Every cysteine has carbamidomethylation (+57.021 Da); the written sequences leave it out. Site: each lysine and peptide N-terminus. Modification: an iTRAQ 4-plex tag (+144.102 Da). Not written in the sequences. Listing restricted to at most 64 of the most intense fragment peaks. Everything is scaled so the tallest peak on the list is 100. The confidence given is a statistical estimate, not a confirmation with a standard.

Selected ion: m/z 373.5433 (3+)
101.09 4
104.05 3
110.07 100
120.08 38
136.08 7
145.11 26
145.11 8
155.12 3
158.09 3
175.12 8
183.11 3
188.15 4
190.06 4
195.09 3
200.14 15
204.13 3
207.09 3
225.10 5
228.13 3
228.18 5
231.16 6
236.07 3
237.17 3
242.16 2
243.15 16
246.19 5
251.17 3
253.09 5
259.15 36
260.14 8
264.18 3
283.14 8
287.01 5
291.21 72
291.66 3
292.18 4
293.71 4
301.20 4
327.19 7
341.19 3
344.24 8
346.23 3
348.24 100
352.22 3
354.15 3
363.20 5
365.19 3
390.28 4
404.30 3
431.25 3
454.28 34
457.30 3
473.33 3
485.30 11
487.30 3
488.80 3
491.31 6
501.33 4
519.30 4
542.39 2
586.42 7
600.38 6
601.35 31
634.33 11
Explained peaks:
| m/z | ion |
|---|---|
| 291.21 | y1 +K |
| 348.24 | y2 +G |
| 485.30 | y3 +H |
| 243.15 | y3 2+ |
| 259.15 | b1 +N |
| 519.30 | b3 +LF |
| 634.33 | b4 +N(+0.98) |
| 231.16 | a1 |
| 344.24 | a2 |
| 491.31 | a3 |
| 195.09 | internal-HG |
| 225.10 | internal-N(+0.98)H-CO |
| 253.09 | internal-N(+0.98)H |
| 110.07 | Imm-H |
| 120.08 | Imm-F |
| 145.11 | whole tag |
Match: NLFN(+0.98)HGK (90%)
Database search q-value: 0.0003 | Neutral mass: 1117.608 Da | Order not shown by the fragments: L2-F3

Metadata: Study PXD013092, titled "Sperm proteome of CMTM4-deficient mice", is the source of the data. In terms of species, the sample is from Mus musculus. The sample: material: sperm; itraq mix: Cmtm4 knockout and wild type. Digested with trypsin. Acquired on Q Exactive.